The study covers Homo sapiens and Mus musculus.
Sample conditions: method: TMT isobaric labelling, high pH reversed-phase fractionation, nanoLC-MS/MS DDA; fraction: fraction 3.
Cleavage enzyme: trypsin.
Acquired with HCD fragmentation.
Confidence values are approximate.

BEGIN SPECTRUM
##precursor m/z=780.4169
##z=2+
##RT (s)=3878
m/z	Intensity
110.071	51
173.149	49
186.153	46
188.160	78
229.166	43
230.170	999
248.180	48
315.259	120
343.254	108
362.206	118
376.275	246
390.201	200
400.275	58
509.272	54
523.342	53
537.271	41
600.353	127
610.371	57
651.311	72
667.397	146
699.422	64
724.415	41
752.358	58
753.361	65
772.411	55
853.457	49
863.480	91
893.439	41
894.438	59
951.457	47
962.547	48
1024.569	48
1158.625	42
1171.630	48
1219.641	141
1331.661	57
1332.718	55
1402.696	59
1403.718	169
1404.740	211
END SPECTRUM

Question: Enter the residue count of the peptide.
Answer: A total of 9 residues.

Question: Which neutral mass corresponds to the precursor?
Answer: The expression (m/z − 1.00728) × 2 evaluates to 1558.819 Da.

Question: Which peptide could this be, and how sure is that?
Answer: {"(tmt)-C(cam)FNEIGSFK(tmt)": "confident"}

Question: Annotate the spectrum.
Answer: y1 +K(tmt) (376.28), y2 +F (523.34), y3 +S (610.37), y4 +G (667.40), b1 +(tmt)-C(cam) (390.20), b2 +F (537.27), b3 +N (651.31), b5 +EI (893.44), a1 (362.21), a2 (509.27), whole tag (230.17)